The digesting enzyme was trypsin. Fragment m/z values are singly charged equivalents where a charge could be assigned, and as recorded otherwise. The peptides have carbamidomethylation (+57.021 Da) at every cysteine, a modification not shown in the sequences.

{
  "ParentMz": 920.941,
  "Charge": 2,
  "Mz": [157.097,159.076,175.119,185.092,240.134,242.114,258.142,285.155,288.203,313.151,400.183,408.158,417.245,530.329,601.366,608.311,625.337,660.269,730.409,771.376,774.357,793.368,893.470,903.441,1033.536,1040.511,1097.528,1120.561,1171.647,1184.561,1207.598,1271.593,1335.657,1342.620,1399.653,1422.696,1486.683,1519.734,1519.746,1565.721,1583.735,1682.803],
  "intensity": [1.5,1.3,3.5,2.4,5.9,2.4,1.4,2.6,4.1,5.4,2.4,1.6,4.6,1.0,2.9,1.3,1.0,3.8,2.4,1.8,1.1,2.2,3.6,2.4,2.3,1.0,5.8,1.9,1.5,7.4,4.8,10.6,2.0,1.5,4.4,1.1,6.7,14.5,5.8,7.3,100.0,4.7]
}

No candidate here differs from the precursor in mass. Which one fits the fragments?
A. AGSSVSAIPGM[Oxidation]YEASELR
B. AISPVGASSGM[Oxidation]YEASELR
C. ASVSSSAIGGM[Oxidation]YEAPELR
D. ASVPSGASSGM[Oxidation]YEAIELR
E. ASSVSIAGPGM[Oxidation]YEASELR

ASVPSGASSGM[Oxidation]YEAIELR, labeled D. The b and y ions that match come to 3 for A, 3 for B, 7 for C, 18 for D and 5 for E.

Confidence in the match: almost certain
Labelled peaks:
* 157.10 = int PS-CO
* 159.08 = b2
* 175.12 = y1
* 185.09 = int PS
* 240.13 = b3-H2O
* 242.11 = int PSG
* 258.14 = b3
* 288.20 = y2
* 313.15 = int PSGA
* 400.18 = int PSGAS
* 417.25 = y3
* 530.33 = y4
* 601.37 = y5
* 730.41 = y6
* 893.47 = y7
* 1033.54 = y9-CH4SO
* 1040.51 = y8
* 1097.53 = y9
* 1120.56 = y10-CH4SO
* 1184.56 = y10
* 1207.60 = y11-CH4SO
* 1271.59 = y11
* 1335.66 = y13-CH4SO
* 1342.62 = y12
* 1399.65 = y13
* 1486.68 = y14
* 1519.73 = y15-CH4SO
* 1565.72 = y15-H2O
* 1583.74 = y15
* 1682.80 = y16